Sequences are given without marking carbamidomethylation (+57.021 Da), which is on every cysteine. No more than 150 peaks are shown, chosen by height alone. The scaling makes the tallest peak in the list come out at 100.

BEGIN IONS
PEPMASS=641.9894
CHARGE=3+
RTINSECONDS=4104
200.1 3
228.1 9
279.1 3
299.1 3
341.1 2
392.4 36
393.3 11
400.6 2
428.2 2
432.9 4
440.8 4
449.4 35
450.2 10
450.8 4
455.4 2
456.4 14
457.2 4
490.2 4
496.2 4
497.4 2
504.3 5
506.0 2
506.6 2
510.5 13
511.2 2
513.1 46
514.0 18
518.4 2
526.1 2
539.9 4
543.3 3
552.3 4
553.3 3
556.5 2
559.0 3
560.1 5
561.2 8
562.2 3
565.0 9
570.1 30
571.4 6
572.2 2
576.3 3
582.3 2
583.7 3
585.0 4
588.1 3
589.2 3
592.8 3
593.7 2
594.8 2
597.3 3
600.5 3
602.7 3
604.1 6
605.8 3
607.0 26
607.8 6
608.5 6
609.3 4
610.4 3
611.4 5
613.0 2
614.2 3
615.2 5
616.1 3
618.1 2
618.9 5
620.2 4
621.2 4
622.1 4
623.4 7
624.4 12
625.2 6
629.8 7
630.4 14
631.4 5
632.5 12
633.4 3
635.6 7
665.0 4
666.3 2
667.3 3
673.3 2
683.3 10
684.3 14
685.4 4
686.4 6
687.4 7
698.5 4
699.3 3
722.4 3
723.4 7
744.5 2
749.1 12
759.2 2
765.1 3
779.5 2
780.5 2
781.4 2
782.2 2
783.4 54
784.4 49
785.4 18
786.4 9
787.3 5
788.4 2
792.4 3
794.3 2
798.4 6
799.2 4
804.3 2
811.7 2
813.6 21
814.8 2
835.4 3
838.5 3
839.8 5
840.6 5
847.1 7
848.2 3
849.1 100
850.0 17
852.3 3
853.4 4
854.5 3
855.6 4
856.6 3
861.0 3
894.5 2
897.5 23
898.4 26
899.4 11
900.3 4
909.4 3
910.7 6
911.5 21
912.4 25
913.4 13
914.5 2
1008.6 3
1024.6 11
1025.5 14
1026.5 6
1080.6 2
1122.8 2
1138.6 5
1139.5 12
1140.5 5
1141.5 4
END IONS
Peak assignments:
783.4  y6
392.4  y6^2
897.5  y7
449.4  y7^2
1025.5  y8
513.1  y8^2
1138.6  y9
570.1  y9^2 or b5
1026.5  y8 iso1
Proposed sequence: VDNKLSEIKNTMEQM[+15.9949]K - 85%; else VDNKLSEIKNTM[+15.9949]EQMK - 15%
The peaks do not settle the modification site.
PTMs: oxidation on M15
Elemental formula: C79H138N22O29S2
Precursor error: +1.2 ppm
Explained intensity: 21%
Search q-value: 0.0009
Order not shown by the fragments: V1-E7, T11-K16

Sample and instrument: Enzymatic digestion was performed using trypsin. Precursor fragmentation: CID. Fragment m/z values are accurate only to about 0.5.